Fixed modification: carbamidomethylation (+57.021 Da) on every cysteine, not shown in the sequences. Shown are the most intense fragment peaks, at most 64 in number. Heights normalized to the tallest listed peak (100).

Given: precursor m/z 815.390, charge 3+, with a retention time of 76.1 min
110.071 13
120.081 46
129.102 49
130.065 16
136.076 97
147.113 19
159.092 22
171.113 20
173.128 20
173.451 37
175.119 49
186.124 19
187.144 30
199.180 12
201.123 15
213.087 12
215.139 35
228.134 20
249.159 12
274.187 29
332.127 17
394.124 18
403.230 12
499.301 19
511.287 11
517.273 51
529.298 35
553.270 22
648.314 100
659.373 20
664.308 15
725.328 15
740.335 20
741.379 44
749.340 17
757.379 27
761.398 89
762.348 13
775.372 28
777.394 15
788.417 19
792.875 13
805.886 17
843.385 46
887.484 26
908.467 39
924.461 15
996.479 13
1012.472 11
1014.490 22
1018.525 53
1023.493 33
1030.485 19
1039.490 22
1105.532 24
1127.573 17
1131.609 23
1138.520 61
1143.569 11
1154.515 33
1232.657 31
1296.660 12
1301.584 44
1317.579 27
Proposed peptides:
  ITGKEPDWSLYDDFLM(ox)NEVR, 60%
  ITGKEPDW(ox)SLYDDFLMNEVR, 40%
Protein's organism: Sulfurospirillum multivorans; Precursor neutral mass: 2443.148 Da
Explained peaks, assuming the first:
120.081: immonium F
136.076: immonium Y
159.092: immonium W
175.119: y1
187.144: a2
215.139: b2
274.187: y2
394.124: int. YDD
403.230: y3
511.287: b5-H2O
517.273: y4
529.298: b5
664.308: y5
741.379: b7
762.348: int. PDWSLY
777.394: y6
843.385: y13-H2O++
924.461: y7
996.479: b9-H2O
1014.490: b9
1039.490: y8
1127.573: b10
1154.515: y9
1317.579: y10

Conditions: Species listed for the study: Sulfurospirillum multivorans and Sulfurospirillum cavolei NBRC 109482. Conditions of this sample: material: cells; extract: crude extract, short SDS gel cleanup. Proteolysis: trypsin. Recorded with HCD fragmentation (instrument: Orbitrap Fusion).